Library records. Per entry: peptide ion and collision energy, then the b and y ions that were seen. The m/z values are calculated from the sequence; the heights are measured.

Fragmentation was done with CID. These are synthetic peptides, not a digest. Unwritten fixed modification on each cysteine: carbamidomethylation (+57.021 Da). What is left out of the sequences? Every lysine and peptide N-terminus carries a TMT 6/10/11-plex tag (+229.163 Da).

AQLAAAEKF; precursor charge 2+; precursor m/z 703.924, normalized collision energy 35
(301.2073,24) b1
(429.2659,58) b2
(523.3442,57) y2
(542.3500,57) b3
(613.3871,60) b4
(621.3845,100) b8²⁺
(652.3867,26) y3
(684.4242,43) b5
(723.4238,45) y4
(755.4613,31) b6
(794.4610,68) y5
(865.4981,74) y6
(884.5039,54) b7
(978.5822,45) y7
(1106.6407,38) y8

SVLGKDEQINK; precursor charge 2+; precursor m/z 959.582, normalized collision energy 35
(317.2022,4) b1
(376.2757,16) y1
(416.2707,14) b2
(430.7556,2) y5²⁺
(490.3187,17) y2
(529.3547,17) b3
(529.8342,2) b6²⁺
(586.3762,3) b4
(594.3555,3) b7²⁺
(603.4027,8) y3
(658.3847,6) b8²⁺
(666.8980,1) y7²⁺
(695.4088,6) y8²⁺
(714.9268,16) b9²⁺
(731.4613,14) y4
(751.9507,13) y9²⁺
(771.9482,22) b10²⁺
(801.4850,23) y10²⁺
(860.5039,85) y5
(943.6341,23) b5
(975.5308,20) y6
(1058.6610,100) b6
(1187.7036,17) b7
(1315.7622,20) b8
(1332.7887,4) y7
(1389.8102,28) y8
(1428.8462,20) b9
(1502.8943,12) y9
(1542.8892,16) b10
(1601.9626,2) y10

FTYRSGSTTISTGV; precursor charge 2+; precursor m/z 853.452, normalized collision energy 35
(276.1554,2) y3
(363.1874,3) y4
(377.2386,10) b1
(476.2715,1) y5
(478.2863,8) b2
(514.7718,3) b7²⁺
(533.2804,1) y11²⁺
(565.2956,8) b8²⁺
(577.3192,2) y6
(614.8120,2) y12²⁺
(615.8195,57) b9²⁺
(641.3496,9) b3
(665.3359,2) y13²⁺
(672.3615,50) b10²⁺
(715.8775,100) b11²⁺
(765.3989,1) y8
(766.4013,64) b12²⁺
(794.9120,52) b13²⁺
(797.4507,10) b4
(822.4203,16) y9
(884.4828,3) b5
(941.5042,4) b6
(1028.5363,4) b7
(1065.5535,7) y11
(1129.5840,5) b8
(1228.6168,11) y12
(1230.6316,17) b9
(1329.6644,23) y13
(1343.7157,24) b10
(1430.7477,11) b11
(1531.7954,4) b12

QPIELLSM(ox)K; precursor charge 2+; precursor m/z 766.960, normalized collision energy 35
(358.2288,60) b1
(376.2757,13) y1
(455.2816,2) b2
(523.3112,4) y2
(568.3656,6) b3
(588.3490,6) y8²⁺
(610.3431,15) y3
(697.4082,20) b4
(723.4272,12) y4
(810.4922,10) b5
(836.5113,13) y5
(923.5764,18) b6
(965.5539,9) y6
(1010.6083,5) b7
(1078.6379,2) y7
(1157.6438,7) b8
(1175.6907,100) y8

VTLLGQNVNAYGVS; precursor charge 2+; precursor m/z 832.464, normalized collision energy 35
(425.2031,18) y4
(543.3704,27) b3
(610.2831,18) y6
(656.4544,55) b4
(713.4759,9) b5
(823.3945,9) y8
(841.5345,36) b6
(955.5774,18) b7
(1008.4745,27) y10
(1054.6458,100) b8
(1121.5586,9) y11
(1168.6887,27) b9
(1239.7258,73) b10
(1402.7892,27) b11
(1459.8107,18) b12

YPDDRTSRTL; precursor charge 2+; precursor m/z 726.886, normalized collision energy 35
(367.2194,4) y6²⁺
(393.2336,21) b1
(424.7329,4) y7²⁺
(438.7243,2) b5²⁺
(476.2827,2) y4
(482.2463,4) y8²⁺
(489.2481,10) b6²⁺
(490.2863,12) b2
(530.7727,10) y9²⁺
(577.3304,11) y5
(605.3132,100) b3
(610.8147,20) b8²⁺
(661.3386,39) b9²⁺
(720.3402,52) b4
(733.4315,18) y6
(848.4584,46) y7
(876.4413,5) b5
(963.4854,4) y8
(1060.5382,11) y9

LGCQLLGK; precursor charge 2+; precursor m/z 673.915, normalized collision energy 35
(343.2543,35) b1
(376.2757,24) y1
(400.2757,15) b2
(433.2972,88) y2
(474.2809,1) y6²⁺
(546.3813,73) y3
(560.3064,24) b3
(659.4653,41) y4
(688.3650,37) b4
(787.5239,19) y5
(801.4490,63) b5
(914.5331,60) b6
(947.5546,16) y6
(971.5546,21) b7
(1004.5760,100) y7

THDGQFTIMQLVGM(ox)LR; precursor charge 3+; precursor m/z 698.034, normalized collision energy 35
(288.2030,13) y2
(384.6955,12) b5²⁺
(435.2384,21) y3
(458.2297,16) b6²⁺
(468.2768,5) b2
(482.2593,7) y8²⁺
(492.2599,100) y4
(508.7536,21) b7²⁺
(538.8014,1) y9²⁺
(565.2956,57) b8²⁺
(583.3038,6) b3
(589.3252,2) y10²⁺
(591.3283,79) y5
(630.8159,45) b9²⁺
(640.3252,16) b4
(662.8594,10) y11²⁺
(704.4124,24) y6
(751.3871,100) b11²⁺
(755.3995,2) y13²⁺
(768.3838,7) b5
(800.9214,71) b12²⁺
(829.4321,47) b13²⁺
(832.4709,33) y7
(902.9498,55) b14²⁺
(915.4522,6) b6
(959.4918,50) b15²⁺
(963.5114,33) y8
(1016.4999,5) b7
(1076.5955,7) y9
(1129.5840,7) b8
(1177.6432,5) y10
(1260.6244,3) b9
(1324.7115,1) y11

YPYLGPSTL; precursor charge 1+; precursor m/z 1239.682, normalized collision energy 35
(393.2336,23) b1
(417.2344,5) y4
(474.2558,10) y5
(490.2863,6) b2
(587.3399,14) y6
(653.3496,52) b3
(750.4033,2) y7
(766.4337,87) b4
(823.4551,64) b5
(847.4560,100) y8
(920.5079,2) b6
(1007.5400,14) b7
(1108.5876,29) b8

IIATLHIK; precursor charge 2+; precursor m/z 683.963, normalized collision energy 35
(343.2543,64) b1
(376.2757,81) y1
(420.7789,2) y5²⁺
(439.7867,11) b6²⁺
(456.3383,61) b2
(489.3598,89) y2
(512.8395,12) y7²⁺
(527.3754,51) b3
(626.4187,100) y3
(628.4232,70) b4
(739.5027,37) y4
(741.5072,69) b5
(840.5505,54) y5
(878.5661,61) b6
(911.5876,69) y6
(991.6501,41) b7
(1024.6716,93) y7